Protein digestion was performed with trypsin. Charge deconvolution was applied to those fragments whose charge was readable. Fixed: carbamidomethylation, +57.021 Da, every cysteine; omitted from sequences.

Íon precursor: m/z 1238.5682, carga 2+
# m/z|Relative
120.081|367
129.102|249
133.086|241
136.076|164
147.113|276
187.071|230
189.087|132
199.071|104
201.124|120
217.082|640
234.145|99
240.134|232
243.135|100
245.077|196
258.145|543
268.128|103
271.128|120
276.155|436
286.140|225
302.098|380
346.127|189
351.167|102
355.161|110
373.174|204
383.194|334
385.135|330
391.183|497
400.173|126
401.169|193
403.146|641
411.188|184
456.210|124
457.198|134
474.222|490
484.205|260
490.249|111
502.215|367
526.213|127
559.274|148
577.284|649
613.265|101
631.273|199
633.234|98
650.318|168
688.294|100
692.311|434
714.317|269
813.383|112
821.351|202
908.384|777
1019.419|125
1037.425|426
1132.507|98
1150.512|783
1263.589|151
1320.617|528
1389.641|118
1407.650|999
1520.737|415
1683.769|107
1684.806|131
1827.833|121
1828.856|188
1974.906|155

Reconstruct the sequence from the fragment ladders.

The precursor sits at m/z 1238.5682 with charge 2+, so the neutral mass is 2475.122 Da.

y ladder, read from the C-terminal end, beginning with water plus a proton (19.018):
y1 147.113: +128.095 = K
y2 276.155: +129.042 = E
y3 391.183: +115.028 = D
y4 490.249: +99.066 = V
y5 577.284: +87.035 = S
y6 692.311: +115.027 = D
y7 821.351: +129.040 = E
y8 908.384: +87.033 = S
y9 1037.425: +129.041 = E
y10 1150.512: +113.087 = L/I
y11 1263.589: +113.077 = L/I
y12 1320.617: +57.028 = G
y13 1407.650: +87.033 = S
y14 1520.737: +113.087 = L/I
y 1974.906: +454.169 = an unread stretch
Taking the last y ion from MH+ leaves 501.22 = an unread stretch

b ladder from the N-terminus, baseline proton = 1.007:
b2 217.082: +216.075 = tentatively D + T, or E + S, order unknown
b3 346.127: +129.045 = E
b4 403.146: +57.019 = G
b5 502.215: +99.069 = V

These steps get as far as <216.075>EGV<454.169>LSGLLESEDSVDEK, leaving the gaps open. L is written for L/I.

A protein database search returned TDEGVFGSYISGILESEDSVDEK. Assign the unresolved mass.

216.075 = TD (calculated 216.075)
454.169 = FGSY (calculated 454.185)
The peptide's calculated mass is 2475.118 Da.

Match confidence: almost certain, 99%
Labelled peaks:
120.081,immonium F
129.102,y1-H2O+
136.076,immonium Y
147.113,y1+
187.071,int(EG)
189.087,a2+
199.071,b2-H2O+
201.124,int(IS)
217.082,b2+
243.135,int(LE)
245.077,int(DE)
258.145,y2-H2O+
268.128,int(EGV-H2O)
276.155,y2+
286.140,int(EGV)
302.098,int(DEG)
346.127,b3+
373.174,y3-H2O+
385.135,b4-H2O+
391.183,y3+
401.169,int(DEGV)
403.146,b4+
474.222,a5+
484.205,b5-H2O+
490.249,y4+
502.215,b5+
559.274,y5-H2O+
577.284,y5+
631.273,b6-H2O+
688.294,b7-H2O+
692.311,y6+
821.351,y7+
908.384,y8+
1019.419,y9-H2O+
1037.425,y9+
1132.507,y10-H2O+
1150.512,y10+
1263.589,y11+
1320.617,y12+
1389.641,y13-H2O+
1407.650,y13+
1520.737,y14+
1827.833,y17+
1974.906,y18+